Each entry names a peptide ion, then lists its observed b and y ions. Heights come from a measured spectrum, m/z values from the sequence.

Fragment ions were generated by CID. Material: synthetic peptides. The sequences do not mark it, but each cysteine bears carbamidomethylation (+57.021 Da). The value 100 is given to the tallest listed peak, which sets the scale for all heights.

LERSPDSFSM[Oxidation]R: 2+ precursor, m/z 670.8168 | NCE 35
  243.134; 1% b2+
  292.164; 1% b5++
  322.147; 1% y5++
  322.154; 1% y2+
  379.661; 1% y6++
  393.193; 1% b7++
  399.235; 9% b3+
  409.186; 1% y3+
  428.187; 1% y7++
  466.727; 1% b8++
  471.703; 1% y8++
  486.267; 7% b4+
  510.243; 2% b9++
  549.753; 37% y9++
  556.255; 4% y4+
  583.320; 2% b5+
  614.275; 3% y10++
  643.287; 72% y5+
  698.347; 100% b6+
  758.314; 1% y6+
  785.379; 4% b7+
  855.367; 8% y7+
  932.447; 5% b8+
  942.399; 11% y8+
  1019.479; 3% b9+
  1098.500; 1% y9+
  1166.515; 5% b10+
  1227.542; 1% y10+

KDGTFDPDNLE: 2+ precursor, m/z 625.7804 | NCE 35
  244.129; 15% b2+
  261.145; 5% y2+
  275.137; 1% b5++
  301.151; 1% b3+
  375.187; 5% y3+
  381.177; 1% b7++
  402.198; 1% b4+
  490.214; 11% y4+
  495.712; 9% b9++
  549.267; 1% b5+
  552.254; 100% b10++
  587.267; 3% y5+
  664.294; 1% b6+
  702.294; 1% y6+
  761.346; 25% b7+
  849.362; 1% y7+
  876.373; 1% b8+
  950.410; 1% y8+
  990.416; 12% b9+
  1007.432; 1% y9+
  1103.500; 39% b10+
  1122.459; 6% y10+

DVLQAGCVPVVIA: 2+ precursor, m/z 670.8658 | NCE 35
  203.139; 7% y2+
  215.103; 3% b2+
  302.207; 5% y3+
  328.187; 7% b3+
  401.276; 1% y4+
  456.245; 13% b4+
  498.329; 62% y5+
  527.282; 17% b5+
  584.304; 6% b6+
  597.397; 21% y6+
  744.334; 20% b7+
  757.428; 3% y7+
  814.449; 16% y8+
  843.403; 72% b8+
  885.486; 24% y9+
  940.456; 1% b9+
  1013.545; 9% y10+
  1039.524; 22% b10+
  1126.629; 1% y11+
  1138.593; 100% b11+
  1225.697; 1% y12+
  1251.677; 1% b12+

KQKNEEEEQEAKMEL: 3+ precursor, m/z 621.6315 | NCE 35
  250.153; 1% b4++
  257.161; 3% b2+
  261.145; 12% y2+
  296.162; 1% y5++
  314.674; 2% b5++
  379.196; 4% b6++
  385.256; 4% b3+
  392.185; 8% y3+
  424.713; 3% y7++
  443.717; 5% b7++
  489.234; 2% y8++
  499.299; 13% b4+
  508.238; 15% b8++
  520.280; 12% y4+
  553.755; 4% y9++
  572.267; 57% b9++
  591.317; 32% y5+
  628.341; 7% b5+
  636.789; 13% b10++
  672.307; 28% b11++
  720.360; 24% y6+
  736.355; 34% b12++
  757.384; 7% b6+
  801.875; 48% b13++
  803.867; 12% y13++
  848.418; 15% y7+
  866.396; 100% b14++
  867.896; 36% y14++
  886.427; 8% b7+
  977.461; 7% y8+
  1015.469; 7% b8+
  1106.503; 4% y9+
  1143.528; 1% b9+
  1235.546; 1% y10+
  1272.570; 1% b10+
  1343.607; 1% b11+
  1364.589; 1% y11+
  1471.702; 1% b12+
  1478.631; 1% y12+

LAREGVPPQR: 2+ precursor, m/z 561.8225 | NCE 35
  175.119; 14% y1+
  185.128; 3% b2+
  264.150; 1% b5++
  298.679; 1% y5++
  303.178; 2% y2+
  327.190; 1% y6++
  341.230; 16% b3+
  362.211; 4% b7++
  391.711; 1% y7++
  400.230; 5% y3+
  410.737; 3% b8++
  469.762; 9% y8++
  470.272; 22% b4+
  474.767; 11% b9++
  497.283; 100% y4+
  505.281; 12% y9++
  527.294; 11% b5+
  596.352; 7% y5+
  626.362; 93% b6+
  653.373; 38% y6+
  723.415; 10% b7+
  782.416; 37% y7+
  820.468; 2% b8+
  938.517; 1% y8+
  948.526; 48% b9+
  1009.554; 1% y9+

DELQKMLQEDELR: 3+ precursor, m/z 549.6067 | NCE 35
  175.119; 3% y1+
  209.126; 1% y3++
  245.077; 19% b2+
  288.203; 5% y2+
  307.661; 1% b5++
  331.161; 2% y5++
  358.161; 7% b3+
  373.181; 3% b6++
  395.190; 6% y6++
  417.246; 4% y3+
  429.723; 4% b7++
  451.733; 5% y7++
  486.219; 6% b4+
  493.752; 8% b8++
  517.253; 6% y8++
  532.273; 20% y4+
  558.274; 1% b9++
  581.300; 20% y9++
  614.314; 3% b5+
  615.787; 4% b10++
  645.330; 25% y10++
  661.315; 18% y5+
  680.308; 4% b11++
  701.872; 100% y11++
  736.851; 2% b12++
  745.355; 6% b6+
  766.393; 2% y12++
  789.374; 9% y6+
  858.439; 7% b7+
  902.458; 1% y7+
  986.498; 1% b8+
  1033.498; 1% y8+
  1115.540; 1% b9+
  1161.593; 1% y9+
  1359.610; 1% b11+

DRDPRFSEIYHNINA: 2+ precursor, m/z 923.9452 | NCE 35
  272.135; 4% b2+
  317.182; 1% y3+
  387.162; 49% b3+
  422.719; 1% y7++
  431.225; 1% y4+
  484.215; 1% b4+
  487.241; 1% y8++
  502.233; 1% b8++
  530.757; 1% y9++
  568.284; 1% y5+
  604.291; 1% y10++
  640.307; 1% b10++
  640.316; 1% b5+
  682.341; 1% y11++
  730.868; 3% y12++
  731.347; 3% y6+
  765.858; 5% b12++
  787.385; 2% b6+
  788.381; 1% y13++
  822.400; 9% b13++
  866.432; 100% y14++
  874.417; 1% b7+
  879.421; 39% b14++
  973.474; 1% y8+
  1003.459; 2% b8+
  1060.506; 1% y9+
  1116.543; 1% b9+
  1207.574; 1% y10+
  1279.607; 1% b10+
  1363.675; 1% y11+
  1416.666; 1% b11+
  1460.728; 80% y12+
  1530.708; 1% b12+
  1575.755; 1% y13+
  1643.792; 1% b13+

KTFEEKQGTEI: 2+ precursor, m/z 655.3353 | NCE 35
  230.150; 11% b2+
  261.145; 6% y2+
  318.155; 1% b5++
  338.187; 1% y6++
  362.192; 3% y3+
  377.218; 7% b3+
  382.203; 2% b6++
  419.214; 4% y4+
  446.232; 3% b7++
  467.230; 2% y8++
  474.743; 2% b8++
  506.261; 27% b4+
  525.267; 15% b9++
  540.764; 7% y9++
  547.272; 19% y5+
  589.788; 59% b10++
  591.288; 16% y10++
  635.304; 41% b5+
  675.367; 38% y6+
  763.398; 39% b6+
  804.410; 58% y7+
  891.457; 21% b7+
  933.452; 35% y8+
  948.479; 10% b8+
  1049.526; 20% b9+
  1080.521; 82% y9+
  1178.569; 3% b10+
  1181.568; 100% y10+

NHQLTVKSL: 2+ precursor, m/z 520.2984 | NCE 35
  219.134; 34% y2+
  247.130; 1% b4++
  252.109; 55% b2+
  297.653; 1% b5++
  347.188; 36% b6++
  347.229; 36% y3+
  380.168; 21% b3+
  394.747; 1% y7++
  411.235; 12% b7++
  446.297; 57% y4+
  454.751; 100% b8++
  463.277; 45% y8++
  493.252; 32% b4+
  547.345; 20% y5+
  594.299; 19% b5+
  660.429; 29% y6+
  693.368; 65% b6+
  788.488; 49% y7+
  821.463; 42% b7+
  908.495; 4% b8+

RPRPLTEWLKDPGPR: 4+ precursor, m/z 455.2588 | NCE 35
  165.100; 1% y3++
  175.119; 1% y1+
  205.635; 1% b3++
  207.471; 1% b5+++
  213.627; 7% y4++
  223.794; 1% y6+++
  241.154; 1% b6+++
  254.161; 1% b2+
  261.489; 1% y7+++
  271.140; 2% y5++
  272.172; 2% y2+
  284.168; 1% b7+++
  310.703; 1% b5++
  323.515; 1% y8+++
  329.193; 5% y3+
  335.188; 2% y6++
  346.194; 1% b8+++
  366.529; 1% y9+++
  383.889; 1% b9+++
  391.730; 1% y7++
  400.212; 1% y10+++
  410.262; 2% b3+
  425.748; 6% b7++
  426.246; 100% y4+
  426.587; 100% b10+++
  437.907; 2% y11+++
  464.930; 85% b11+++
  470.258; 1% y12+++
  484.769; 1% y8++
  497.281; 2% b12+++
  507.315; 1% b4+
  516.288; 1% b13+++
  518.788; 19% b8++
  522.291; 1% y13+++
  541.273; 6% y5+
  548.639; 4% b14+++
  549.291; 1% y9++
  554.642; 2% y14+++
  575.330; 52% b9++
  599.814; 1% y10++
  620.399; 1% b5+
  639.378; 8% b10++
  656.356; 1% y11++
  669.368; 2% y6+
  696.891; 11% b11++
  704.883; 1% y12++
  721.447; 1% b6+
  782.452; 1% y7+
  850.489; 1% b7+
  1036.569; 1% b8+
  1149.653; 1% b9+

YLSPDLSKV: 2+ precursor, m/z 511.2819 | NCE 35
  246.181; 2% y2+
  277.155; 38% b2+
  329.692; 1% y6++
  333.213; 2% y3+
  364.187; 35% b3+
  373.208; 5% y7++
  429.750; 1% y8++
  446.297; 2% y4+
  452.742; 5% b8++
  461.239; 1% b4+
  561.324; 1% y5+
  576.266; 1% b5+
  658.377; 28% y6+
  689.350; 2% b6+
  745.409; 100% y7+
  776.383; 3% b7+
  858.493; 2% y8+
  904.477; 4% b8+

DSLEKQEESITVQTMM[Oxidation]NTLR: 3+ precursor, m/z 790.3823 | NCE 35
  252.150; 1% y4++
  287.148; 1% b5++
  288.203; 6% y2+
  316.150; 2% b3+
  351.177; 1% b6++
  389.251; 7% y3+
  391.188; 3% y6++
  445.193; 6% b4+
  480.219; 4% b8++
  503.294; 12% y4+
  523.735; 5% b9++
  555.276; 13% y9++
  573.288; 9% b5+
  580.278; 6% b10++
  630.801; 16% b11++
  650.329; 23% y5+
  662.342; 17% y11++
  680.336; 18% b12++
  701.346; 33% b6+
  705.858; 4% y12++
  744.365; 19% b13++
  781.370; 100% y6+
  794.889; 3% b14++
  830.389; 12% b7+
  834.900; 6% y14++
  860.409; 12% b15++
  882.417; 30% y7+
  898.930; 14% y15++
  959.432; 8% b8+
  962.977; 19% y16++
  990.948; 10% b17++
  1010.476; 25% y8+
  1027.498; 10% y17++
  1041.472; 15% b18++
  1046.464; 15% b9+
  1084.040; 8% y18++
  1098.014; 14% b19++
  1109.544; 9% y9+
  1127.556; 3% y19++
  1159.548; 14% b10+
  1210.592; 6% y10+
  1260.595; 4% b11+
  1323.676; 1% y11+
  1359.664; 3% b12+
  1410.708; 1% y12+
  1719.811; 1% b15+

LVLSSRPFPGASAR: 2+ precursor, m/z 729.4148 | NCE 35
  213.160; 3% b2+
  246.156; 1% y2+
  326.244; 1% b3+
  333.188; 1% y3+
  353.188; 1% y7++
  377.235; 1% b7++
  404.225; 1% y4+
  413.276; 3% b4+
  461.247; 3% y5+
  479.764; 4% y9++
  499.295; 3% b9++
  500.308; 6% b5+
  523.281; 4% y10++
  558.299; 18% y6+
  563.324; 2% b11++
  566.797; 5% y11++
  606.840; 13% b12++
  623.339; 5% y12++
  642.359; 4% b13++
  656.409; 36% b6+
  705.368; 16% y7+
  753.462; 2% b7+
  802.421; 100% y8+
  900.530; 24% b8+
  958.522; 3% y9+
  997.583; 3% b9+
  1045.554; 1% y10+
  1054.604; 4% b10+
  1125.641; 11% b11+
  1132.586; 1% y11+
  1212.674; 7% b12+
  1245.670; 1% y12+
  1283.711; 18% b13+
  1344.738; 1% y13+

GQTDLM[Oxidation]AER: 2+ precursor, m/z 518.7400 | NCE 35
  175.119; 7% y1+
  186.087; 22% b2+
  287.135; 11% b3+
  304.162; 8% y2+
  318.163; 1% y5++
  375.199; 14% y3+
  402.162; 6% b4+
  426.200; 13% y7++
  490.229; 3% y8++
  522.234; 1% y4+
  635.318; 17% y5+
  662.281; 9% b6+
  733.319; 6% b7+
  750.345; 43% y6+
  851.393; 100% y7+
  862.361; 9% b8+